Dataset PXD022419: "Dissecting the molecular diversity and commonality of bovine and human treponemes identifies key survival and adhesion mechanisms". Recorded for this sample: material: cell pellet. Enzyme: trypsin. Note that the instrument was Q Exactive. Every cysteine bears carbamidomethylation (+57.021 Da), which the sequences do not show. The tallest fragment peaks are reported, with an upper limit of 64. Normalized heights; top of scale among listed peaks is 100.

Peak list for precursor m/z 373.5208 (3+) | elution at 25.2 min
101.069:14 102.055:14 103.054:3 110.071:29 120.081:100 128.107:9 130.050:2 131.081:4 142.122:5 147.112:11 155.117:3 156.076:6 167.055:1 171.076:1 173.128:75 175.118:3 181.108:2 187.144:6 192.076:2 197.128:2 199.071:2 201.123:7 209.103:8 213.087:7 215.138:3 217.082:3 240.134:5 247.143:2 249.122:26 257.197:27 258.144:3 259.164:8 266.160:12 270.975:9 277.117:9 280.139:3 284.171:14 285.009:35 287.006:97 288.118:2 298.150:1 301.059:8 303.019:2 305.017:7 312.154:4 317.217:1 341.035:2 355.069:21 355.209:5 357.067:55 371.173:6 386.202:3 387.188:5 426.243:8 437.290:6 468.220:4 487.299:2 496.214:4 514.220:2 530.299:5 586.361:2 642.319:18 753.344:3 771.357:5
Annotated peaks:
147.112: y1 +K
284.171: y2 +H
355.209: y3 +A
426.243: y4 +A
642.319: y6 +SE
771.357: y7 +E
201.123: b2 +TV
266.160: y2-H2O
753.344: y7-H2O
173.128: a2
280.139: int AAH
288.118: int SEA
102.055: immonium E
110.071: immonium H
120.081: immonium F
Potential peptides: {"TVFESEAAHK": 0.99}
Elemental formula: C49H75N13O17 | Calculated mass: 1117.5404 Da | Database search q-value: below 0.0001 | Source protein: Alpha-D-phosphohexomutase alpha/beta/alpha domain-containing protein (HMPREF9195_00290, A0AA87TH41) | Measured neutral mass: 1117.541 Da | Order not shown by the fragments: T1-V2, S5-E6